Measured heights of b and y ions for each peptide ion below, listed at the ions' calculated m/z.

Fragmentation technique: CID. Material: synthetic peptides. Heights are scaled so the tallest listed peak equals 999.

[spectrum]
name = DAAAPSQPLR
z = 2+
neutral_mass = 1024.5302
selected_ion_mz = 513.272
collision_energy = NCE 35
175.12 = 6 = y1,
187.07 = 93 = b2,
258.11 = 380 = b3,
288.20 = 2 = y2,
300.68 = 4 = y5++,
329.15 = 566 = b4,
349.20 = 126 = y6++,
385.26 = 230 = y3,
420.24 = 115 = y8++,
426.20 = 9 = b5,
455.76 = 8 = y9++,
513.23 = 1 = b6,
513.31 = 1 = y4,
600.35 = 16 = y5,
641.29 = 55 = b7,
697.40 = 999 = y6,
738.34 = 2 = b8,
768.44 = 142 = y7,
839.47 = 31 = y8,
851.43 = 14 = b9,
910.51 = 1 = y9

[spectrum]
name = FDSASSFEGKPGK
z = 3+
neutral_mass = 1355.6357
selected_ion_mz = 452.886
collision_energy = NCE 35
147.11 = 2 = y1,
204.13 = 3 = y2,
215.14 = 1 = y4++,
243.66 = 8 = y5++,
263.10 = 183 = b2,
301.19 = 21 = y3,
308.18 = 3 = y6++,
350.13 = 18 = b3,
381.71 = 20 = y7++,
421.17 = 8 = b4,
425.23 = 32 = y8++,
429.28 = 4 = y4,
468.74 = 134 = y9++,
486.30 = 37 = y5,
504.26 = 53 = y10++,
508.20 = 2 = b5,
547.78 = 999 = y11++,
577.26 = 11 = b11++,
595.24 = 5 = b6,
605.29 = 140 = y12++,
605.77 = 107 = b12++,
615.35 = 22 = y6,
742.30 = 2 = b7,
762.41 = 6 = y7,
849.45 = 3 = y8,
871.35 = 1 = b8,
928.37 = 1 = b9,
936.48 = 3 = y9,
1007.52 = 1 = y10,
1056.46 = 1 = b10

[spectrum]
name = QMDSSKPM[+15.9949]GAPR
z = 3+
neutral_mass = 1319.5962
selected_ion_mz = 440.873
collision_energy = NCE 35
175.12 = 13 = y1,
200.62 = 1 = y4++,
260.11 = 26 = b2,
272.17 = 14 = y2,
274.14 = 2 = y5++,
322.66 = 381 = y6++,
339.15 = 1 = b6++,
375.13 = 6 = b3,
386.71 = 304 = y7++,
400.23 = 46 = y4,
430.23 = 489 = y8++,
461.19 = 2 = b8++,
462.17 = 4 = b4,
473.74 = 332 = y9++,
525.22 = 2 = b10++,
531.26 = 999 = y10++,
547.27 = 22 = y5,
549.20 = 32 = b5,
596.78 = 32 = y11++,
644.32 = 34 = y6,
677.29 = 3 = b6,
772.41 = 1 = y7,
774.35 = 2 = b7

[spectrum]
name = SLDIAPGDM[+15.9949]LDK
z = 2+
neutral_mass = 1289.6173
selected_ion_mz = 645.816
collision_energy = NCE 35
201.12 = 30 = b2,
262.14 = 4 = y2,
316.15 = 149 = b3,
375.22 = 4 = y3,
396.18 = 11 = y7++,
429.23 = 98 = b4,
431.70 = 10 = y8++,
488.24 = 4 = y9++,
500.27 = 406 = b5,
522.26 = 8 = y4,
545.76 = 40 = y10++,
597.32 = 12 = b6,
602.30 = 4 = y11++,
637.29 = 14 = y5,
654.35 = 1 = b7,
694.31 = 17 = y6,
769.37 = 3 = b8,
791.36 = 999 = y7,
862.40 = 369 = y8,
916.41 = 5 = b9,
975.48 = 58 = y9,
1029.49 = 10 = b10,
1090.51 = 101 = y10,
1144.52 = 10 = b11

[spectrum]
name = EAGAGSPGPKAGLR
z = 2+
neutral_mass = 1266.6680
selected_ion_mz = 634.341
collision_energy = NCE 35
201.09 = 8 = b2,
258.11 = 29 = b3,
288.20 = 9 = y2,
329.15 = 12 = b4,
345.22 = 67 = y3,
349.72 = 13 = y7++,
386.17 = 11 = b5,
398.25 = 271 = y8++,
416.26 = 91 = y4,
426.71 = 5 = b10++,
441.76 = 89 = y9++,
462.23 = 6 = b11++,
470.27 = 132 = y10++,
473.20 = 31 = b6,
490.74 = 4 = b12++,
505.79 = 91 = y11++,
534.30 = 212 = y12++,
544.36 = 13 = y5,
569.82 = 222 = y13++,
570.25 = 222 = b7,
627.27 = 28 = b8,
641.41 = 66 = y6,
698.43 = 95 = y7,
795.48 = 999 = y8,
852.42 = 9 = b10,
882.52 = 102 = y9,
923.46 = 23 = b11,
939.54 = 212 = y10,
980.48 = 8 = b12,
1010.57 = 17 = y11,
1067.60 = 37 = y12,
1093.56 = 34 = b13,
1138.63 = 7 = y13

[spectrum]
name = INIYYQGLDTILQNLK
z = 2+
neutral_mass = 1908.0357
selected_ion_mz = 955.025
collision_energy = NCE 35
341.22 = 128 = b3,
374.24 = 240 = y3,
502.30 = 408 = y4,
504.28 = 128 = b4,
529.32 = 13 = y9++,
615.38 = 476 = y5,
621.86 = 23 = y11++,
667.34 = 158 = b5,
703.39 = 96 = y12++,
728.47 = 230 = y6,
784.92 = 125 = y13++,
795.40 = 413 = b6,
829.51 = 262 = y7,
841.46 = 274 = y14++,
852.43 = 243 = b7,
898.48 = 261 = y15++,
944.54 = 528 = y8,
965.51 = 86 = b8,
1057.63 = 258 = y9,
1080.54 = 155 = b9,
1114.65 = 999 = y10,
1181.58 = 154 = b10,
1242.71 = 421 = y11,
1294.67 = 188 = b11,
1405.77 = 584 = y12,
1407.75 = 388 = b12,
1535.81 = 240 = b13,
1568.83 = 269 = y13,
1649.85 = 57 = b14,
1681.92 = 29 = y14,
1762.94 = 115 = b15,
1795.96 = 4 = y15

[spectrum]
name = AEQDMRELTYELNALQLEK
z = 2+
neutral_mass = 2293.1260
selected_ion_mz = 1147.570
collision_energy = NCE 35
389.24 = 126 = y3,
444.17 = 19 = b4,
517.30 = 122 = y4,
529.30 = 5 = y9++,
619.28 = 33 = b10++,
630.38 = 154 = y5,
661.35 = 28 = y11++,
701.42 = 200 = y6,
731.31 = 114 = b6,
740.34 = 34 = b12++,
782.42 = 32 = y13++,
797.36 = 88 = b13++,
815.46 = 273 = y7,
832.88 = 274 = b14++,
860.36 = 180 = b7,
860.47 = 180 = y14++,
925.99 = 999 = y15++,
928.55 = 310 = y8,
953.45 = 96 = b16++,
973.44 = 419 = b8,
1010.00 = 131 = b17++,
1047.53 = 362 = y17++,
1057.59 = 346 = y9,
1074.49 = 422 = b9,
1074.52 = 422 = b18++,
1112.05 = 96 = y18++,
1220.65 = 205 = y10,
1237.55 = 490 = b10,
1321.70 = 220 = y11,
1366.59 = 590 = b11,
1434.78 = 104 = y12,
1479.68 = 438 = b12,
1563.83 = 77 = y13,
1593.72 = 336 = b13,
1664.76 = 340 = b14,
1719.93 = 23 = y14,
1777.84 = 470 = b15,
1850.97 = 18 = y15,
1905.90 = 221 = b16

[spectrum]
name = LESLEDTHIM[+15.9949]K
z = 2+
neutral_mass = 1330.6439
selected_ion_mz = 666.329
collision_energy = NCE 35
243.13 = 157 = b2,
294.15 = 128 = y2,
323.17 = 3 = y5++,
330.17 = 116 = b3,
407.23 = 106 = y3,
443.25 = 24 = b4,
445.21 = 48 = y7++,
463.22 = 7 = b8++,
501.75 = 51 = y8++,
519.76 = 7 = b9++,
544.29 = 191 = y4,
545.27 = 999 = y9++,
572.29 = 32 = b5,
593.28 = 26 = b10++,
609.79 = 172 = y10++,
645.34 = 217 = y5,
687.32 = 48 = b6,
760.37 = 332 = y6,
788.37 = 28 = b7,
889.41 = 440 = y7,
925.43 = 132 = b8,
1002.49 = 146 = y8,
1038.51 = 186 = b9,
1089.52 = 459 = y9,
1185.55 = 117 = b10,
1218.57 = 13 = y10

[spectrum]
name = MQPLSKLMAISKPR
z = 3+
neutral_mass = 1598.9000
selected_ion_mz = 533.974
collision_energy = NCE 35
175.12 = 78 = y1,
244.15 = 69 = y4++,
260.11 = 163 = b2,
272.17 = 58 = y2,
300.70 = 29 = y5++,
336.21 = 12 = y6++,
343.19 = 28 = b6++,
357.16 = 39 = b3,
399.73 = 106 = b7++,
400.27 = 106 = y3,
458.28 = 197 = y8++,
465.25 = 445 = b8++,
470.24 = 235 = b4,
487.30 = 96 = y4,
522.32 = 519 = y9++,
557.28 = 85 = b5,
557.31 = 85 = b10++,
600.38 = 52 = y5,
622.38 = 149 = y11++,
664.88 = 65 = b12++,
670.91 = 999 = y12++,
671.42 = 824 = y6,
685.37 = 205 = b6,
713.40 = 74 = b13++,
798.45 = 21 = b7,
802.46 = 18 = y7,
915.54 = 6 = y8,
929.49 = 6 = b8,
1000.53 = 4 = b9,
1043.64 = 1 = y9,
1113.62 = 2 = b10,
1130.67 = 2 = y10,
1243.76 = 2 = y11,
1328.74 = 2 = b12,
1340.81 = 1 = y12

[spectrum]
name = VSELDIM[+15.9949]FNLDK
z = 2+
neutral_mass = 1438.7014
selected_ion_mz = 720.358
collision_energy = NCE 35
262.14 = 149 = y2,
316.15 = 77 = b3,
375.22 = 114 = y3,
392.19 = 5 = y6++,
429.23 = 99 = b4,
448.73 = 24 = y7++,
489.27 = 187 = y4,
506.24 = 35 = y8++,
544.26 = 176 = b5,
562.79 = 58 = y9++,
627.31 = 167 = y10++,
636.34 = 392 = y5,
657.35 = 148 = b6,
670.82 = 321 = y11++,
783.37 = 701 = y6,
804.38 = 121 = b7,
896.45 = 527 = y7,
951.45 = 69 = b8,
1011.48 = 999 = y8,
1065.49 = 51 = b9,
1124.57 = 517 = y9,
1178.58 = 204 = b10,
1253.61 = 147 = y10,
1293.60 = 135 = b11,
1340.64 = 56 = y11

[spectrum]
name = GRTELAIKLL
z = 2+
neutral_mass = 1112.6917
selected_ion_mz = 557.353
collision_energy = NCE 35
214.13 = 5 = b2,
245.19 = 79 = y2,
279.16 = 2 = b5++,
279.20 = 2 = y5++,
315.18 = 5 = b3,
371.22 = 10 = b7++,
373.28 = 100 = y3,
400.27 = 5 = y7++,
435.26 = 46 = b8++,
444.22 = 107 = b4,
486.36 = 31 = y4,
491.81 = 999 = b9++,
528.84 = 144 = y9++,
557.30 = 2 = b5,
557.40 = 2 = y5,
628.34 = 112 = b6,
670.49 = 12 = y6,
741.43 = 533 = b7,
799.53 = 3 = y7,
869.52 = 329 = b8,
900.58 = 6 = y8,
982.60 = 13 = b9,
1056.68 = 1 = y9